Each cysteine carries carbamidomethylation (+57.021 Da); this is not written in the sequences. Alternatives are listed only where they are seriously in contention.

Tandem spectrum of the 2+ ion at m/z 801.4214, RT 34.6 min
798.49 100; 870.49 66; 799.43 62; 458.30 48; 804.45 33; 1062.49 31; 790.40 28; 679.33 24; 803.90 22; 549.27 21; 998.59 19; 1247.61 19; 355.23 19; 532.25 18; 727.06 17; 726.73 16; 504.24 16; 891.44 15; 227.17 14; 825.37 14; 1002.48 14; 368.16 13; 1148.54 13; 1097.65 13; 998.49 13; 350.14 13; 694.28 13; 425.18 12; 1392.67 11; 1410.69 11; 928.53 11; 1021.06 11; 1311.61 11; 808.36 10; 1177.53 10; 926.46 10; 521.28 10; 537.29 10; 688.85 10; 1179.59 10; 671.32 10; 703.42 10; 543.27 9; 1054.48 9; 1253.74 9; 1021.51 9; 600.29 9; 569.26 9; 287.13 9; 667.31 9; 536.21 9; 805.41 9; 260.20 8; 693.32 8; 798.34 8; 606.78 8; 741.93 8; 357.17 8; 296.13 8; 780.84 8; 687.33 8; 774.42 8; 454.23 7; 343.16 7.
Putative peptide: ILQVEQTADENTIK
Assignment confidence: high, 90%
Theoretical neutral mass: 1600.8308 Da
Cleavages seen: 6 of 13
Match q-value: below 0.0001
Order taken from the database: E5-Q6, A8-T12, I13-K14
Fragment assignments: 227.17 b2 | 260.20 y2 | 355.23 b3 | 679.33 y12-H2O 2+ | 790.40 y7 | 891.44 y8 | 1002.48 y9-NH3 | 1148.54 y10 | 1247.61 y11

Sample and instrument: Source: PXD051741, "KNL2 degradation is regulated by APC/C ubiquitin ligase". Origin (species): Arabidopsis thaliana. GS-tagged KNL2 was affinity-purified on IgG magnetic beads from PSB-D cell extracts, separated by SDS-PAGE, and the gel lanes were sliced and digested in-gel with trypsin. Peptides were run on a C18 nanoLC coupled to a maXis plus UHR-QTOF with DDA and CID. Sample details: extract: IgG bead affinity purification, in-gel tryptic digest. The proteins underwent trypsin digestion. Mass spectrometer: maXis.